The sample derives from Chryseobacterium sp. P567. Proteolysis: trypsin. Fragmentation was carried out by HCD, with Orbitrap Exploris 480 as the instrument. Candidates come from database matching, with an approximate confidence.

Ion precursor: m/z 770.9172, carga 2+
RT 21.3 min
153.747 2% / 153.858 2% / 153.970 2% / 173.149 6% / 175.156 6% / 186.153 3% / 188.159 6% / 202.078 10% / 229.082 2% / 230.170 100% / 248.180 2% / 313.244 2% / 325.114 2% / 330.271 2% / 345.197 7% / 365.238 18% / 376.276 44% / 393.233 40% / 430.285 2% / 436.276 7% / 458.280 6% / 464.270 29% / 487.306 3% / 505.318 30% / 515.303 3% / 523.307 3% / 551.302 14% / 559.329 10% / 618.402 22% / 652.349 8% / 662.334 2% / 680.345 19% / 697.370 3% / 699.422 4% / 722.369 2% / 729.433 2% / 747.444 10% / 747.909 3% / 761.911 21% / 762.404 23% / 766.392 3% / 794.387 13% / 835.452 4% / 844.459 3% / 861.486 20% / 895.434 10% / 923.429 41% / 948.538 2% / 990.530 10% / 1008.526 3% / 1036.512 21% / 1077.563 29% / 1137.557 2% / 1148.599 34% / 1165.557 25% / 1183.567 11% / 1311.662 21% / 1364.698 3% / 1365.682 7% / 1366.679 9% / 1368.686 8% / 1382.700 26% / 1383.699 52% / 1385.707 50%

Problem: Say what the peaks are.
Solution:
230.170 tag ion
365.238 a1
376.276 y1
393.233 b1
436.276 a2
464.270 b2
487.306 y2-H2O
505.318 y2
523.307 a3
551.302 b3
618.402 y3
652.349 a4
662.334 b4-H2O
680.345 b4
729.433 y4-H2O
747.444 y4
761.911 precursor-H2O++
762.404 precursor-NH3++
766.392 a5
794.387 b5
844.459 y5-NH3
861.486 y5
895.434 a6
923.429 b6
990.530 y6
1036.512 b7
1077.563 y7
1137.557 a8
1148.599 y8
1165.557 b8

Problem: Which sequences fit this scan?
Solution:
- [+229.1629]-YASENEIEK[+229.1629], probability 0.99

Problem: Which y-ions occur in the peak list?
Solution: y1, y2, y3, y4, y5, y6, y7 and y8.

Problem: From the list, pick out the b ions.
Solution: b1, b2, b3, b4, b5, b6, b7 and b8.

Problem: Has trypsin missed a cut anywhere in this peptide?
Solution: No missed sites.

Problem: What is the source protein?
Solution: Cytochrome c oxidase accessory protein CcoG (ccoG, A0AAD0YWJ2, Chryseobacterium indologenes), residues 330 to 338 (not unique: other genes encoding it, 1).